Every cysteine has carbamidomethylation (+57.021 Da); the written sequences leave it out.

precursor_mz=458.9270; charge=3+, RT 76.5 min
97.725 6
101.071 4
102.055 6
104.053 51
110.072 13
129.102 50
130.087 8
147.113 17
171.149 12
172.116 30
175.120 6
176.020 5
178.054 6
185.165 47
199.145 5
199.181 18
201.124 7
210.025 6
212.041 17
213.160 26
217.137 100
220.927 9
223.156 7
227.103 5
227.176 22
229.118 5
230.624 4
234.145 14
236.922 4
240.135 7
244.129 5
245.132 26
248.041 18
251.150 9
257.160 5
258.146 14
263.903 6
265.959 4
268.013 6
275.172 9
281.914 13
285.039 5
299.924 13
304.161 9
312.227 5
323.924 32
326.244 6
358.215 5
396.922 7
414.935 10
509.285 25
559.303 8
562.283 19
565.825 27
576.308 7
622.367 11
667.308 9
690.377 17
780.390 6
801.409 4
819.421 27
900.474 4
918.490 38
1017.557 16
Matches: {"MLLVVEKGTEQK": "99%"}
Modified residues: none
Chemical formula: C60H107N15O19S
Precursor mass error: +0.2 ppm
Matched intensity: 68%
Cleavages seen: 9 of 11
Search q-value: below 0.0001
Measured neutral mass: 1373.759 Da
Explained peaks:
* 147.113 = y1
* 275.172 = y2
* 562.283 = y5
* 690.377 = y6
* 819.421 = y7
* 918.490 = y8
* 1017.557 = y9
* 509.285 = y9^2
* 565.825 = y10^2
* 622.367 = y11^2
* 245.132 = b2
* 358.215 = b3
* 129.102 = y1-H2O
* 130.087 = y1-NH3
* 257.160 = y2-H2O
* 258.146 = y2-NH3
* 244.129 = y4-H2O^2
* 801.409 = y7-H2O
* 900.474 = y8-H2O
* 217.137 = a2
* 171.149 = int. VV-CO
* 185.165 = int. LV-CO
* 199.145 = int. VV
* 199.181 = int. LL-CO
* 201.124 = int. VE-CO
* 213.160 = int. LV
* 227.176 = int. LL
* 229.118 = int. VE
* 312.227 = int. LVV
* 326.244 = int. LLV
* 101.071 = Q immonium
* 102.055 = E immonium
* 104.053 = M immonium

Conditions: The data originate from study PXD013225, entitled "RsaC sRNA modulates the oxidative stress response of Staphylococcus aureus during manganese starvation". The specimen is from Staphylococcus aureus. Experimental condition: material: cytoplasmic proteins; method: label-free nanoLC-MS/MS. The peptides result from digestion with trypsin.